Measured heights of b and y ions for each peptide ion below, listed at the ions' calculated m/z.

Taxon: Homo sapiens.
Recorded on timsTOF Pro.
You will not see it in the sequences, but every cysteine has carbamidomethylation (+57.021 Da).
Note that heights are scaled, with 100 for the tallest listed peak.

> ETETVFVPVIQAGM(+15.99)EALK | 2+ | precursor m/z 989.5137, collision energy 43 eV
  add_peak(260.197, 84) y2
  add_peak(360.140, 45) b3
  add_peak(460.277, 38) y4
  add_peak(461.188, 58) b4
  add_peak(560.256, 48) b5
  add_peak(607.312, 29) y5
  add_peak(664.333, 39) y6
  add_peak(707.325, 42) b6
  add_peak(735.371, 16) y7
  add_peak(806.393, 100) b7
  add_peak(863.429, 50) y8
  add_peak(903.446, 40) b8
  add_peak(976.513, 36) y9
  add_peak(1075.582, 23) y10
  add_peak(1172.634, 56) y11
  add_peak(1243.657, 14) b11
  add_peak(1271.703, 32) y12
  add_peak(1418.771, 26) y13

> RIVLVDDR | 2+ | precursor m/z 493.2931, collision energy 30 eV
  add_peak(270.192, 39) b2
  add_peak(290.146, 59) y2
  add_peak(369.261, 46) b3
  add_peak(405.173, 70) y3
  add_peak(482.345, 100) b4
  add_peak(504.241, 10) y4
  add_peak(581.413, 64) b5
  add_peak(617.325, 53) y5
  add_peak(696.440, 69) b6
  add_peak(716.394, 35) y6
  add_peak(811.467, 40) b7
  add_peak(829.478, 9) y7

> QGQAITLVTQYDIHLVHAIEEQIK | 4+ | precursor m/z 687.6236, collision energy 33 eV
  add_peak(314.146, 50) b3
  add_peak(380.216, 40) y6²⁺
  add_peak(385.183, 37) b4
  add_peak(498.267, 100) b5
  add_peak(517.298, 41) y4
  add_peak(533.798, 17) y9²⁺
  add_peak(590.340, 37) y10²⁺
  add_peak(599.315, 41) b6
  add_peak(646.341, 45) y5
  add_peak(658.870, 38) y11²⁺
  add_peak(712.399, 50) b7
  add_peak(715.412, 31) y12²⁺
  add_peak(759.425, 62) y6
  add_peak(772.925, 22) y13²⁺
  add_peak(811.467, 15) b8
  add_peak(830.462, 28) y7
  add_peak(854.457, 44) y14²⁺
  add_peak(918.486, 42) y15²⁺
  add_peak(959.513, 51) b17²⁺
  add_peak(969.010, 63) y16²⁺
  add_peak(1018.544, 41) y17²⁺
  add_peak(1066.589, 28) y9
  add_peak(1075.086, 74) y18²⁺
  add_peak(1179.673, 13) y10

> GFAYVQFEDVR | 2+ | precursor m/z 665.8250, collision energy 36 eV
  add_peak(205.097, 16) b2
  add_peak(274.187, 35) y2
  add_peak(276.134, 23) b3
  add_peak(389.214, 11) y3
  add_peak(439.198, 14) b4
  add_peak(518.257, 23) y4
  add_peak(538.266, 5) b5
  add_peak(665.325, 74) y5
  add_peak(666.325, 21) b6
  add_peak(793.384, 100) y6
  add_peak(813.393, 5) b7
  add_peak(892.452, 62) y7
  add_peak(1055.516, 17) y8
  add_peak(1057.463, 1) b9
  add_peak(1126.553, 17) y9